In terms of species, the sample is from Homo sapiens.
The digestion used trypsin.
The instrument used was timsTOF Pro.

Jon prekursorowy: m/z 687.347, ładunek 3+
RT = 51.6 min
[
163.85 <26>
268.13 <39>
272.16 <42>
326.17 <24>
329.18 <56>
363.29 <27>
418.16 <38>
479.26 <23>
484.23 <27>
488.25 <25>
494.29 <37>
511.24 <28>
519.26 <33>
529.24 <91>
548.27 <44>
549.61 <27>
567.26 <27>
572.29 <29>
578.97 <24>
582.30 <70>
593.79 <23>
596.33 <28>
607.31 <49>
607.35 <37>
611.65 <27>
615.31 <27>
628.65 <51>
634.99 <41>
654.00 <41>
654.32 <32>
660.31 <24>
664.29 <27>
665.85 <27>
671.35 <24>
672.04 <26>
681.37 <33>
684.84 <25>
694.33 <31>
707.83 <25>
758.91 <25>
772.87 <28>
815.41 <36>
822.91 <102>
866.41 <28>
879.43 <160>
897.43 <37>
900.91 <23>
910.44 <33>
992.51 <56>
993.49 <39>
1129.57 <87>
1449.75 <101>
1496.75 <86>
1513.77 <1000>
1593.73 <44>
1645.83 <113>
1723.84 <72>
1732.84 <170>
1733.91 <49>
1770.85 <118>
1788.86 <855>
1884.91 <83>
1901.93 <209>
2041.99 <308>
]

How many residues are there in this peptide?
Residues: 20.

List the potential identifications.
GTLGSMPSTVHIGQSM(+15.99)DVVK, probability 99%

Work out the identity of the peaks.
  272.16 b3
  329.18 b4
  488.25 y9-NH3++
  529.24 b6-H2O
  582.30 b12-H2O++
  607.31 y5
  694.33 y6
  822.91 y15++
  866.41 y16++
  879.43 y8
  992.51 y9
  993.49 y19-NH3++
  1129.57 y10
  1496.75 y14-NH3
  1513.77 y14
  1770.85 y17-H2O
  1788.86 y17
  1884.91 y18-NH3
  1901.93 y18

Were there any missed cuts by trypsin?
None.

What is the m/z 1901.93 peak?
That's y18 at m/z 1901.93, in other words the last 18 residues (LGSMPSTVHIGQSMDVVK), charge 1+.